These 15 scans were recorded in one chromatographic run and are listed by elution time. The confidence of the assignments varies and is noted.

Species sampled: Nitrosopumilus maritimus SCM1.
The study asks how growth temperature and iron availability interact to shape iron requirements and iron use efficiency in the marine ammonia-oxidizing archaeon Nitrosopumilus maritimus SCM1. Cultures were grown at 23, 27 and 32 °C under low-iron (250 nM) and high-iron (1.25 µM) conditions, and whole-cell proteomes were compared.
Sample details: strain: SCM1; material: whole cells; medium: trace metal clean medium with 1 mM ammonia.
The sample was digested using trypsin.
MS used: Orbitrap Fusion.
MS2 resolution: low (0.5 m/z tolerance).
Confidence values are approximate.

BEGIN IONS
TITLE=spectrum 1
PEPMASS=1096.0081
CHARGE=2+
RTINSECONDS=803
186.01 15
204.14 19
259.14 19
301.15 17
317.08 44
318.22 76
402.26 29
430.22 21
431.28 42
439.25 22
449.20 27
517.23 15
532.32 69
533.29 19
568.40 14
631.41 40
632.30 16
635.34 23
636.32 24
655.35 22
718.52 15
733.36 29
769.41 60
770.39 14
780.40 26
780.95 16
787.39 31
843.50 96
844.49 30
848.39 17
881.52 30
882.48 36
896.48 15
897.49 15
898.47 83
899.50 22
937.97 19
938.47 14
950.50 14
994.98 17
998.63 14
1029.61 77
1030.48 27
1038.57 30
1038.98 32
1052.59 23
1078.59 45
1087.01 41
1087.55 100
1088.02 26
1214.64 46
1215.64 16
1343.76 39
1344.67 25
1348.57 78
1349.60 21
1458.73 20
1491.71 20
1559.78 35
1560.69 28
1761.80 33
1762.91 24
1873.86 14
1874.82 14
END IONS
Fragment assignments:
204.14 → y2+
318.22 → y3+
431.28 → y4+
532.32 → y5+
631.41 → y6+
843.50 → y8+
1029.61 → y10+
1214.64 → y12+
1343.76 → y13+
1458.73 → y14+
1559.78 → y15+
780.40 → y15++
1761.80 → y17+
881.52 → y17++
1038.98 → y20++
317.08 → b3+
430.22 → b4+
517.23 → b5+
632.30 → b6+
733.36 → b7+
848.39 → b8+
1348.57 → b13+
1560.69 → b15+
1873.86 → b18+
301.15 → y3-NH3+
402.26 → a4+
1087.01 → precursor-H2O++
533.29 → y5+ 13C
844.49 → y8+ 13C
1030.48 → y10+ 13C
1215.64 → y12+ 13C
1344.67 → y13+ 13C
1349.60 → b13+ 13C
1762.91 → y17+ 13C
Sequence: DSNISDTDEGKGEPDVTINGK, 0.99
Calculated monoisotopic mass: 2189.9924 Da | Explained intensity: 59%

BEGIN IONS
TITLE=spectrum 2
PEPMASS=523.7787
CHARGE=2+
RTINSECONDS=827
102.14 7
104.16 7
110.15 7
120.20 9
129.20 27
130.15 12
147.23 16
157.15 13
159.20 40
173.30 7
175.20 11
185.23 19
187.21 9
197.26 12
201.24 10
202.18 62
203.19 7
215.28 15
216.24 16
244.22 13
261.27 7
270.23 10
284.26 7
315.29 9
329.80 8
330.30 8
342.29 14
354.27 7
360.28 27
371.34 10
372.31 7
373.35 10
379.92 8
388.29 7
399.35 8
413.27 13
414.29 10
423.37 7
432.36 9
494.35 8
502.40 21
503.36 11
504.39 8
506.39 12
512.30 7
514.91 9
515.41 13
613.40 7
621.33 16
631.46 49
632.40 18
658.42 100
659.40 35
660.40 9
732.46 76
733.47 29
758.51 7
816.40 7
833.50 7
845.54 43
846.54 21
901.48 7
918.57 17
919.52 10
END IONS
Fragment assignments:
175.20 → y1+
373.35 → y3+
502.40 → y4+
631.46 → y5+
732.46 → y6+
845.54 → y7+
423.37 → y7++
202.18 → b2+
315.29 → b3+
157.15 → y1-H2O+
613.40 → y5-H2O+
185.23 → b2-NH3+
399.35 → b4-NH3+
388.29 → a4+
514.91 → precursor-H2O++
632.40 → y5+ 13C
733.47 → y6+ 13C
846.54 → y7+ 13C
Sequence: SNLTEEVVR, 0.99
Calculated monoisotopic mass: 1045.5404 Da | Explained intensity: 40%

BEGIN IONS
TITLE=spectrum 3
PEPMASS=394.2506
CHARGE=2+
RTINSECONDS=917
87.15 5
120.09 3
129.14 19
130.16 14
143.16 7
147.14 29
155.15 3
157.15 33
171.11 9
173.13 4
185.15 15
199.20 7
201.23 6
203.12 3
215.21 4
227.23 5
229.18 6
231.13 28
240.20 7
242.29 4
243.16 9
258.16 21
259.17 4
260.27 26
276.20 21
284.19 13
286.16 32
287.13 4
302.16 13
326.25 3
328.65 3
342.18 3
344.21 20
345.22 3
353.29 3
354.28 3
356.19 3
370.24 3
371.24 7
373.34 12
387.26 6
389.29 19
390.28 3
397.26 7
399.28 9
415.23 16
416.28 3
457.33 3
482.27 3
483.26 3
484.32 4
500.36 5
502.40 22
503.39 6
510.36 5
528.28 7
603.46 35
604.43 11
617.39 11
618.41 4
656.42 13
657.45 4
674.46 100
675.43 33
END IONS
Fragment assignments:
147.14 → y1+
260.27 → y2+
373.34 → y3+
502.40 → y4+
603.46 → y5+
302.16 → y5++
674.46 → y6+
185.15 → b2+
286.16 → b3+
415.23 → b4+
528.28 → b5+
129.14 → y1-H2O+
242.29 → y2-H2O+
484.32 → y4-H2O+
656.42 → y6-H2O+
397.26 → b4-H2O+
510.36 → b5-H2O+
157.15 → a2+
258.16 → a3+
387.26 → a4+
500.36 → a5+
416.28 → b4+ 13C
503.39 → y4+ 13C
604.43 → y5+ 13C
675.43 → y6+ 13C
Sequence: LATEILK, 0.99
Calculated monoisotopic mass: 786.4851 Da | Explained intensity: 64%

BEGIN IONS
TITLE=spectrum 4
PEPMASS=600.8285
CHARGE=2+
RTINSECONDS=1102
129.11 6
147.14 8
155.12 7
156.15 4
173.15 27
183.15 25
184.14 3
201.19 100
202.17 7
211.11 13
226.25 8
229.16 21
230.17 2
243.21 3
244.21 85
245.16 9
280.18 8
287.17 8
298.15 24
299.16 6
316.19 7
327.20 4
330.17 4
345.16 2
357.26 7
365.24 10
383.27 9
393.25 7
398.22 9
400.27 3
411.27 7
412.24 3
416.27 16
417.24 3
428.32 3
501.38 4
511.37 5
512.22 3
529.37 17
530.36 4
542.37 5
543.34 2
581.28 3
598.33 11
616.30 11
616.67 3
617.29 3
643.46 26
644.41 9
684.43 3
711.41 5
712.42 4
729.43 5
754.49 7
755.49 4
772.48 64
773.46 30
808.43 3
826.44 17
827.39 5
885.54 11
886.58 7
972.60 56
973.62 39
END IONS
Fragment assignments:
147.14 → y1+
244.21 → y2+
357.26 → y3+
428.32 → y4+
542.37 → y5+
643.46 → y6+
772.48 → y7+
885.54 → y8+
972.60 → y9+
229.16 → b2+
316.19 → b3+
773.46 → b7+
129.11 → y1-H2O+
226.25 → y2-H2O+
754.49 → y7-H2O+
211.11 → b2-H2O+
298.15 → b3-H2O+
826.44 → b8-H2O+
201.19 → a2+
543.34 → y5+ 13C
644.41 → y6+ 13C
886.58 → y8+ 13C
973.62 → y9+ 13C
Sequence: EVSIETNAIPK, 0.99
Calculated monoisotopic mass: 1199.6398 Da | Explained intensity: 66%

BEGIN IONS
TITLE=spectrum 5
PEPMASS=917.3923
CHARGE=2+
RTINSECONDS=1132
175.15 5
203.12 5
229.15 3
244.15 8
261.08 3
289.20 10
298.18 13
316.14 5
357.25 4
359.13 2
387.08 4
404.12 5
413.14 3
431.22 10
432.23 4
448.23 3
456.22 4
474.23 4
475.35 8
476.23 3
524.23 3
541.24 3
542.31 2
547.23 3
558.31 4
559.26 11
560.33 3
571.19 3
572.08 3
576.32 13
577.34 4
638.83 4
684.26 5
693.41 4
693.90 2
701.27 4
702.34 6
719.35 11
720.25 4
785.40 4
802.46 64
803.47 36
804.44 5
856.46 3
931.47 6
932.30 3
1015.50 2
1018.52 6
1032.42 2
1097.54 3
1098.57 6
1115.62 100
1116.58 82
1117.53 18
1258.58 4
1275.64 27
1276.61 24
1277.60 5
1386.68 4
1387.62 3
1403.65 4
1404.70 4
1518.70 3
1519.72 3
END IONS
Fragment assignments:
289.20 → y2+
475.35 → y3+
576.32 → y4+
802.46 → y6+
931.47 → y7+
1018.52 → y8+
1115.62 → y9+
1275.64 → y10+
1403.65 → y11+
1518.70 → y12+
203.12 → b2+
316.14 → b3+
431.22 → b4+
559.26 → b5+
719.35 → b6+
1032.42 → b9+
785.40 → y6-NH3+
1097.54 → y9-H2O+
1098.57 → y9-NH3+
1386.68 → y11-NH3+
298.18 → b3-H2O+
413.14 → b4-H2O+
541.24 → b5-H2O+
701.27 → b6-H2O+
1015.50 → b9-NH3+
432.23 → b4+ 13C
476.23 → y3+ 13C
560.33 → b5+ 13C
577.34 → y4+ 13C
720.25 → b6+ 13C
803.47 → y6+ 13C
932.30 → y7+ 13C
1116.58 → y9+ 13C
1276.61 → y10+ 13C
1387.62 → y11-NH3+ 13C
1404.70 → y11+ 13C
1519.72 → y12+ 13C
Sequence: DSLDQC[Carbamidomethyl]PSEPETWNR, 0.99
Calculated monoisotopic mass: 1832.7635 Da | Explained intensity: 81%

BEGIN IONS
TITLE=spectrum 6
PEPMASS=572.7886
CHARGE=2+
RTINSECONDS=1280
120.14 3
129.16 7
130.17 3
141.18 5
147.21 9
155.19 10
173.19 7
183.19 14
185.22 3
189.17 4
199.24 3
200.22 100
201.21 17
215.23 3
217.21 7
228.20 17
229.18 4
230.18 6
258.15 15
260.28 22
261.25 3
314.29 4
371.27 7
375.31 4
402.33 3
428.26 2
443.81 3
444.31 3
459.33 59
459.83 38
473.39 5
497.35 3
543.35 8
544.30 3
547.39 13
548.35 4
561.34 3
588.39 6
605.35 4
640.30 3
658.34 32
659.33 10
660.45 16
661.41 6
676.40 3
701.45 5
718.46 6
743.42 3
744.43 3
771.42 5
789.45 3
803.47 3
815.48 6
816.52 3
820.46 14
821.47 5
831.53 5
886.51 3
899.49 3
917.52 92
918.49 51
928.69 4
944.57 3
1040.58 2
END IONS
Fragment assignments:
147.21 → y1+
260.28 → y2+
375.31 → y3+
547.39 → y5+
660.45 → y6+
820.46 → y7+
917.52 → y8+
459.33 → y8++
228.20 → b2+
129.16 → y1-H2O+
473.39 → y4-NH3+
803.47 → y7-NH3+
899.49 → y8-H2O+
200.22 → a2+
548.35 → y5+ 13C
661.41 → y6+ 13C
821.47 → y7+ 13C
918.49 → y8+ 13C
Sequence: NIPC[Carbamidomethyl]IGDDIK, 0.99
Calculated monoisotopic mass: 1143.5594 Da | Explained intensity: 60%

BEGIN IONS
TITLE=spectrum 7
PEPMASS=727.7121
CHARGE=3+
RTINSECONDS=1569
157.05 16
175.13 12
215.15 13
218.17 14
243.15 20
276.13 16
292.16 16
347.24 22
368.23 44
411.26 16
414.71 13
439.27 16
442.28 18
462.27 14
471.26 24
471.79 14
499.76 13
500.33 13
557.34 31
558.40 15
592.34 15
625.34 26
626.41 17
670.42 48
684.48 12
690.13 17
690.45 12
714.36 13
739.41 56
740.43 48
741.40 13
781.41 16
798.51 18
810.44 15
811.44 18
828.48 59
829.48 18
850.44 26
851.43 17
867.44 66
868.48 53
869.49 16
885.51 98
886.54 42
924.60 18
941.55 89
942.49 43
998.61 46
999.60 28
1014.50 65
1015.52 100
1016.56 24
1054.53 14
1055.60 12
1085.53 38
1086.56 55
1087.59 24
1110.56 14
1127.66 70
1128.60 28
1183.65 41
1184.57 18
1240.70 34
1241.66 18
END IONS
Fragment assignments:
218.17 → y2+
442.28 → y4+
557.34 → y5+
670.42 → y6+
798.51 → y7+
885.51 → y8+
998.61 → y9+
1127.66 → y10+
1240.70 → y11+
690.13 → y19+++
714.36 → b7+
828.48 → b8+
941.55 → b9+
1054.53 → b10+
1183.65 → b11+
592.34 → b11++
781.41 → y7-NH3+
1110.56 → y10-NH3+
810.44 → b8-H2O+
811.44 → b8-NH3+
924.60 → b9-NH3+
558.40 → y5+ 13C
829.48 → b8+ 13C
886.54 → y8+ 13C
942.49 → b9+ 13C
999.60 → y9+ 13C
1128.60 → y10+ 13C
1184.57 → b11+ 13C
1241.66 → y11+ 13C
Sequence: IPSTNNSNLIEISQIDSHAK, 0.98
Calculated monoisotopic mass: 2180.1073 Da | Explained intensity: 49%

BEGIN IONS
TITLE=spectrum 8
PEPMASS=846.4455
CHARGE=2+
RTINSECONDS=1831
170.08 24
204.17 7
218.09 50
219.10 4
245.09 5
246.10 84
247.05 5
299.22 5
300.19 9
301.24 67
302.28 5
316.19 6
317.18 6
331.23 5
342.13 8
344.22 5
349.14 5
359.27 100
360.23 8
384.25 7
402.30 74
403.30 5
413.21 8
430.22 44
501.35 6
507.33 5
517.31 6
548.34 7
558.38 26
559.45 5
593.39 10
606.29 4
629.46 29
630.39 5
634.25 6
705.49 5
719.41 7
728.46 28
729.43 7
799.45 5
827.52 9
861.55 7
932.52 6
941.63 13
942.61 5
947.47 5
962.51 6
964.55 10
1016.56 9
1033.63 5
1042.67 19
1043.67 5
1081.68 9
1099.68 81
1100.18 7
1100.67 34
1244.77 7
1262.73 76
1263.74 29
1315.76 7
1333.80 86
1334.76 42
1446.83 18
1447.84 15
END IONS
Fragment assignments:
204.17 → y2+
301.24 → y3+
402.30 → y4+
501.35 → y5+
558.38 → y6+
629.46 → y7+
728.46 → y8+
827.52 → y9+
941.63 → y10+
1042.67 → y11+
1099.68 → y12+
1262.73 → y13+
1333.80 → y14+
1446.83 → y15+
246.10 → b2+
359.27 → b3+
430.22 → b4+
593.39 → b5+
964.55 → b9+
384.25 → y4-H2O+
1081.68 → y12-H2O+
1244.77 → y13-H2O+
1315.76 → y14-H2O+
342.13 → b3-NH3+
413.21 → b4-NH3+
947.47 → b9-NH3+
218.09 → a2+
331.23 → a3+
360.23 → b3+ 13C
403.30 → y4+ 13C
559.45 → y6+ 13C
630.39 → y7+ 13C
729.43 → y8+ 13C
942.61 → y10+ 13C
1043.67 → y11+ 13C
1263.74 → y13+ 13C
1334.76 → y14+ 13C
1447.84 → y15+ 13C
Sequence: NMIAYGTNVVAGVTPGK, 0.99
Calculated monoisotopic mass: 1690.8712 Da | Explained intensity: 84%

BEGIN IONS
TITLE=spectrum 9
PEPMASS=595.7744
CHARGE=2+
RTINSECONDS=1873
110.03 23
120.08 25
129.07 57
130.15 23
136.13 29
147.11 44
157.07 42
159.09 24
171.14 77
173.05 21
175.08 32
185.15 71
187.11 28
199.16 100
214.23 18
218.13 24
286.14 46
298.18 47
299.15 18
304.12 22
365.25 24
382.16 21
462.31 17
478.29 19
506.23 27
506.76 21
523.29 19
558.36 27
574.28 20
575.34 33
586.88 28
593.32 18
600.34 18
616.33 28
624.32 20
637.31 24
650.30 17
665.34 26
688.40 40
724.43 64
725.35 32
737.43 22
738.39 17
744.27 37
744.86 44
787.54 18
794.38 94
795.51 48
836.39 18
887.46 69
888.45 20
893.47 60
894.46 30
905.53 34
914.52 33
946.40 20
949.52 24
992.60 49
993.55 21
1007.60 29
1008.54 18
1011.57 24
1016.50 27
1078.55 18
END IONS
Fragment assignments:
218.13 → y2+
365.25 → y3+
478.29 → y4+
593.32 → y5+
724.43 → y6+
887.46 → y7+
1016.50 → y8+
175.08 → b2+
304.12 → b3+
129.07 → y1-H2O+
157.07 → b2-H2O+
286.14 → b3-H2O+
147.11 → y1+ or a2+
586.88 → precursor-H2O++
120.08 → imm. F
136.13 → imm. Y
725.35 → y6+ 13C
888.45 → y7+ 13C
Sequence: SSEYMDIFAK, 0.99
Calculated monoisotopic mass: 1189.5325 Da | Explained intensity: 30%

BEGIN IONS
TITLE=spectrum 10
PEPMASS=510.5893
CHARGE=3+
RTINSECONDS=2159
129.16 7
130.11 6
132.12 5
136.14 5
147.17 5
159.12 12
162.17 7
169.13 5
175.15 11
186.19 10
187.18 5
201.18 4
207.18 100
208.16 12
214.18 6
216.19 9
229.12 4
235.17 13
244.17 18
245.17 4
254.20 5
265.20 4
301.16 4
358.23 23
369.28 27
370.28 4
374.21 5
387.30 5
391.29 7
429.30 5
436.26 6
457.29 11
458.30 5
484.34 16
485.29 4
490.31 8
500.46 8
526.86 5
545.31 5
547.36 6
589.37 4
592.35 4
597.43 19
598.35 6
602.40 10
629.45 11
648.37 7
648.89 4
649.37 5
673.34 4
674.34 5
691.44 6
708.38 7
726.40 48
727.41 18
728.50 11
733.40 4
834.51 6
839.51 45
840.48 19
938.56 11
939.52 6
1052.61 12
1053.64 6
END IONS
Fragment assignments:
175.15 → y1+
369.28 → y3+
484.34 → y4+
597.43 → y5+
726.40 → y6+
839.51 → y7+
938.56 → y8+
1052.61 → y9+
526.86 → y9++
648.37 → y11++
235.17 → b2+
592.35 → b5+
691.44 → b6+
708.38 → y6-H2O+
673.34 → b6-H2O+
674.34 → b6-NH3+
207.18 → a2+
159.12 → imm. W
370.28 → y3+ 13C
485.29 → y4+ 13C
598.35 → y5+ 13C
727.41 → y6+ 13C
840.48 → y7+ 13C
939.52 → y8+ 13C
1053.64 → y9+ 13C
Sequence: SFGWNVIEIDGHR, 0.99
Calculated monoisotopic mass: 1528.7423 Da | Explained intensity: 60%

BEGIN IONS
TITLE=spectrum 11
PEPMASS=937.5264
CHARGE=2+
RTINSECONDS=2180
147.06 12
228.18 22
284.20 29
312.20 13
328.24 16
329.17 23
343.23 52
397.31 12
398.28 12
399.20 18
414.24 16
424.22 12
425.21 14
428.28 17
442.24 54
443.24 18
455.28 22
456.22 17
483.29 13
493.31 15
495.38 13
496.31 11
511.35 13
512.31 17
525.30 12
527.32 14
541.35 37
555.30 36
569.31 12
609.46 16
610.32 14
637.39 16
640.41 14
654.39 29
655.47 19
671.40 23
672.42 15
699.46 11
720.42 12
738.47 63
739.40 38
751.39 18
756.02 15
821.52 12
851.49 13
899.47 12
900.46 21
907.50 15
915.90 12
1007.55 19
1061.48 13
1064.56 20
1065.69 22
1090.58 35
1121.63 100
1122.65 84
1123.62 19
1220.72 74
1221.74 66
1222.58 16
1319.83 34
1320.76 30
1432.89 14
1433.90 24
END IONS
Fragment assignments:
147.06 → y1+
284.20 → y2+
399.20 → y3+
512.31 → y4+
738.47 → y6+
851.49 → y7+
1007.55 → y9+
1064.56 → y10+
1121.63 → y11+
1220.72 → y12+
1319.83 → y13+
1432.89 → y14+
228.18 → b2+
343.23 → b3+
442.24 → b4+
555.30 → b5+
654.39 → b6+
720.42 → y6-H2O+
424.22 → b4-H2O+
425.21 → b4-NH3+
637.39 → b6-NH3+
907.50 → b10-NH3+
414.24 → a4+
527.32 → a5+
495.38 → y4-NH3+ or y9-H2O++
443.24 → b4+ 13C
739.40 → y6+ 13C
1122.65 → y11+ 13C
1221.74 → y12+ 13C
1320.76 → y13+ 13C
Sequence: INDVLVVGGGVIPEIDHK, 0.99
Calculated monoisotopic mass: 1873.0309 Da | Explained intensity: 62%

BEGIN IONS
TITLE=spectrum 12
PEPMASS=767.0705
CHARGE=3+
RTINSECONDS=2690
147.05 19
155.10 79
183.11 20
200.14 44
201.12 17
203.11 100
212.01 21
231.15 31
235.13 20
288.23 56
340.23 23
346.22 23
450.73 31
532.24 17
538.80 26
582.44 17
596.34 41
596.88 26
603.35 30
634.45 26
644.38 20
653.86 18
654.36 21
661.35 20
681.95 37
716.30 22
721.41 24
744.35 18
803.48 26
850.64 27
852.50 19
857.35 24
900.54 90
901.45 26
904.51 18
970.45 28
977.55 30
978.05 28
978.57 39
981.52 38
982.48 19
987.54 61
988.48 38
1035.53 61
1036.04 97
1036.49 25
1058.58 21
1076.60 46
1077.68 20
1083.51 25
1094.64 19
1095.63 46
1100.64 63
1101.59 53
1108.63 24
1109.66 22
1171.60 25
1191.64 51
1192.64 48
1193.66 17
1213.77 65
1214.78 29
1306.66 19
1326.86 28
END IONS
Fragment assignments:
147.05 → y1+
634.45 → y5+
721.41 → y6+
852.50 → y7+
981.52 → y8+
1094.64 → y9+
1191.64 → y10+
596.34 → y10++
644.38 → b6+
1108.63 → b10+
603.35 → b11++
977.55 → b9-H2O+
982.48 → y8+ 13C
1192.64 → y10+ 13C
Sequence: KDSLSIYSTLPIEMSPLYNK, 0.90
Calculated monoisotopic mass: 2298.1817 Da | Explained intensity: 19%

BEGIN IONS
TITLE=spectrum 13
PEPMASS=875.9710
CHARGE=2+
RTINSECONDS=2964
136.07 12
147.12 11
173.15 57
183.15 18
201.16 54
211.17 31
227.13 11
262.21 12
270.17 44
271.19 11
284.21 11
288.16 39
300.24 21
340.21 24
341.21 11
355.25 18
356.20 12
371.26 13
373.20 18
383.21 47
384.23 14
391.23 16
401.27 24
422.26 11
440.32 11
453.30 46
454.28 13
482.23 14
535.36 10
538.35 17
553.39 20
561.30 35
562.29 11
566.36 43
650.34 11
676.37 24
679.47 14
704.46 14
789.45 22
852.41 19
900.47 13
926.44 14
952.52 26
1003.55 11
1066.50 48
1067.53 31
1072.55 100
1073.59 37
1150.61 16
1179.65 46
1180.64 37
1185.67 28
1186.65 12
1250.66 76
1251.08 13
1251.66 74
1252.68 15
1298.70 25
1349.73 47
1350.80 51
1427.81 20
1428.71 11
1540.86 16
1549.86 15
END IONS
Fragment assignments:
147.12 → y1+
262.21 → y2+
391.23 → y3+
561.30 → y5+
676.37 → y6+
789.45 → y7+
952.52 → y8+
1066.50 → y9+
1179.65 → y10+
1250.66 → y11+
1349.73 → y12+
1549.86 → y14+
201.16 → b2+
288.16 → b3+
401.27 → b4+
183.15 → b2-H2O+
270.17 → b3-H2O+
383.21 → b4-H2O+
553.39 → b6-H2O+
173.15 → a2+
373.20 → y3-H2O+ or a4+
136.07 → imm. Y
384.23 → b4-H2O+ 13C
562.29 → y5+ 13C
1067.53 → y9+ 13C
1180.64 → y10+ 13C
Sequence: SISIVALNYLDGLEDK as its M+1 isotope, 0.90
Calculated monoisotopic mass: 1748.9196 Da | Explained intensity: 49%

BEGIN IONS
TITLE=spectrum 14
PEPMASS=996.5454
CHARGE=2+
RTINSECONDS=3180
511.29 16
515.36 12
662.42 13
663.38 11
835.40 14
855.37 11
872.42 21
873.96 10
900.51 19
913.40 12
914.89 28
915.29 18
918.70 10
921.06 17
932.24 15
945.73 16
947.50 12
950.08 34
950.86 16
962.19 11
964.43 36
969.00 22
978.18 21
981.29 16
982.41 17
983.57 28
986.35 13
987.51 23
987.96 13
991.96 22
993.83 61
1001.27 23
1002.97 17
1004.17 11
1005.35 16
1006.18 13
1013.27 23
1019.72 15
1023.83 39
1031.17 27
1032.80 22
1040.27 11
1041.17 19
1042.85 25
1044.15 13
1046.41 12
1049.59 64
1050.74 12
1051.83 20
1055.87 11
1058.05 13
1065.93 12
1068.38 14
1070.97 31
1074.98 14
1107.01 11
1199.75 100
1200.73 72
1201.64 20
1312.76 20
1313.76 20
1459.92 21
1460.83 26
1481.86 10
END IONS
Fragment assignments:
1199.75 → y11+
1312.76 → y12+
1459.92 → y13+
900.51 → y8-NH3+
515.36 → b5-H2O+
662.42 → b6-H2O+
872.42 → b8-H2O+
1200.73 → y11+ 13C
1313.76 → y12+ 13C
Sequence: GLNTFFLPNALDIQSITK, 0.60 / other, 0.40

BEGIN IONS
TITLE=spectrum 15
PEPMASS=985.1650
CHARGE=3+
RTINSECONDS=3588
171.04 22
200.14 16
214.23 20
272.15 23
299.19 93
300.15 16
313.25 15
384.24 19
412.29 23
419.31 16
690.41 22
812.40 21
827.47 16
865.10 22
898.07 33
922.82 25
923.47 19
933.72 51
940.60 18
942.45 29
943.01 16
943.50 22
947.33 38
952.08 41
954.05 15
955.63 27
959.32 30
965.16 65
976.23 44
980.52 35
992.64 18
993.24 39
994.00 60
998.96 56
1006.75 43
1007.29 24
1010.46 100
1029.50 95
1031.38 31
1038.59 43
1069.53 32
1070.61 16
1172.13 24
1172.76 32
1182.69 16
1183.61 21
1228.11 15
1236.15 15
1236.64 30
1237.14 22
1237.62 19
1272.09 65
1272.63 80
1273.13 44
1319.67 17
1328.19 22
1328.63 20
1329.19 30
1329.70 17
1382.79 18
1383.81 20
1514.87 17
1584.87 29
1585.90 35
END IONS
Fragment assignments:
272.15 → y2+
419.31 → y3+
690.41 → y6+
827.47 → y7+
955.63 → y9+
1069.53 → y10+
1182.69 → y11+
1382.79 → y13+
1584.87 → y15+
942.45 → y18++
1236.15 → y23++
1272.09 → y24++
1328.19 → y25++
952.08 → y27+++
171.04 → b2+
299.19 → b3+
412.29 → b4+
384.24 → a4+
1585.90 → y15+ 13C
Sequence: VAQIAEDEDVDAIAMSLLNGAHGTLFPR, 0.99
Calculated monoisotopic mass: 2952.4651 Da | Explained intensity: 28%